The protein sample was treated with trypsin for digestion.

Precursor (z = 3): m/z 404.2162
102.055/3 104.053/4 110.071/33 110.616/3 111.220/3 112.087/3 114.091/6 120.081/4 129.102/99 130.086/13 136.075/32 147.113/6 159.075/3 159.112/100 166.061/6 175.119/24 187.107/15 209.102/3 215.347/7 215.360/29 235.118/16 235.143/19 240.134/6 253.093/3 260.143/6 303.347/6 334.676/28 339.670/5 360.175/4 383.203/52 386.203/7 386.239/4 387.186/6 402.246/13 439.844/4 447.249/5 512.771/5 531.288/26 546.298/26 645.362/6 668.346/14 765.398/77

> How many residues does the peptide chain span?
Peptide length = 10 residues.

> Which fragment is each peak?
175.119 -> y(1) +R, 402.246 -> y(3) +VQ, 531.288 -> y(4) +E, 668.346 -> y(5) +H, 334.676 -> y(5)^2+, 765.398 -> y(6) +P, 383.203 -> y(6)^2+, 447.249 -> y(7)^2+ +K, 512.771 -> y(8)^2+ +M, 187.107 -> b(2) +SV, 159.112 -> a(2), 235.118 -> internal PH, 260.143 -> internal MK, 102.055 -> E immonium, 104.053 -> M immonium, 110.071 -> H immonium, 112.087 -> R-17 immonium

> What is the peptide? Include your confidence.
SVMKPHEVQR (99%)

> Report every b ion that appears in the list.
b2.